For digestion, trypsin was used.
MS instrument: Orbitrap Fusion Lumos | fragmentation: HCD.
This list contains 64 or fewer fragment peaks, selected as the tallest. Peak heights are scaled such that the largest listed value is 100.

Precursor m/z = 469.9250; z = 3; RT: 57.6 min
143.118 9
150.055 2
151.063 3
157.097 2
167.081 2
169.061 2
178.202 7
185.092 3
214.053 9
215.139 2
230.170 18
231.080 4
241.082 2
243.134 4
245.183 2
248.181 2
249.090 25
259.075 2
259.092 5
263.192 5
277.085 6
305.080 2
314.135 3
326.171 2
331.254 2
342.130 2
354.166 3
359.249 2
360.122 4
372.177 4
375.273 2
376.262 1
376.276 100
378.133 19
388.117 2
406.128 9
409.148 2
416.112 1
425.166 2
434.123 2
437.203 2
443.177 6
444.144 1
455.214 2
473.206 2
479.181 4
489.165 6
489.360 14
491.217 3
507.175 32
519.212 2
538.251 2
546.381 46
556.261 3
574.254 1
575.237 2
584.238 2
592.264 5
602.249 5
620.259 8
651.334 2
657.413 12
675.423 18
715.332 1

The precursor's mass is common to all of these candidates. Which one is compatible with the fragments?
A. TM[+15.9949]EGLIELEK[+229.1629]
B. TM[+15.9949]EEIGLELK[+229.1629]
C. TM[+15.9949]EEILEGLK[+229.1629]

C.

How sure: 99%
Peak annotations:
  185.092 b2-CH4SO
  215.139 int. EI-CO
  230.170 cleaved tag
  231.080 b2-H2O
  241.082 int. EE-H2O
  243.134 int. EI
  245.183 y2²⁺
  249.090 b2
  259.075 int. M[+15.9949]E-H2O
  259.092 int. EE
  277.085 int. M[+15.9949]E
  314.135 b3-CH4SO
  354.166 int. EEI-H2O
  359.249 y1-NH3
  360.122 b3-H2O
  372.177 int. EEI
  376.276 y1
  378.133 b3
  388.117 int. M[+15.9949]EE-H2O
  406.128 int. M[+15.9949]EE
  443.177 b4-CH4SO
  479.181 a4
  489.165 b4-H2O
  489.360 y2
  507.175 b4
  519.212 int. M[+15.9949]EEI
  546.381 y3
  556.261 b5-CH4SO
  592.264 a5
  602.249 b5-H2O
  620.259 b5
  657.413 y4-H2O
  675.423 y4
  715.332 b6-H2O